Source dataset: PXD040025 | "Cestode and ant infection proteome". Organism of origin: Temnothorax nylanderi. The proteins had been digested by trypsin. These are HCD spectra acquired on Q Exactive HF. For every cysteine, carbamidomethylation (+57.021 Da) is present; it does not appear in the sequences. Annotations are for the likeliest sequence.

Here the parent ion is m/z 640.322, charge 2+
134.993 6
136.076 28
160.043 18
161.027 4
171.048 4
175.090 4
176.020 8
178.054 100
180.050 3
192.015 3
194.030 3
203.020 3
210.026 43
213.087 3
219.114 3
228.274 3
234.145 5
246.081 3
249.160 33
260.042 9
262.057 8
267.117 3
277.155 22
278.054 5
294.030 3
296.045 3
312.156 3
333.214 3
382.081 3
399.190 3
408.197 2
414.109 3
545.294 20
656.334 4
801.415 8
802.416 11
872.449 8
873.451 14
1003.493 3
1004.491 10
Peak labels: 234.145: y2, 333.214: y3, 545.294: y5, 801.415: y8, 872.449: y9, 1003.493: y10, 277.155: b2, 408.197: b3, 249.160: a2, 312.156: internal PDV, 399.190: internal PDVS, 136.076: immonium Y
Peptide matches:
1. LYMAGAQPDVSK: 99%
Chemical formula: C56H90N14O18S
Calculated monoisotopic mass: 1278.6278 Da
Cleavages seen: 6 of 11
Residues whose order the peaks leave open: L1-Y2, G5-Q7, P8-D9, S11-K12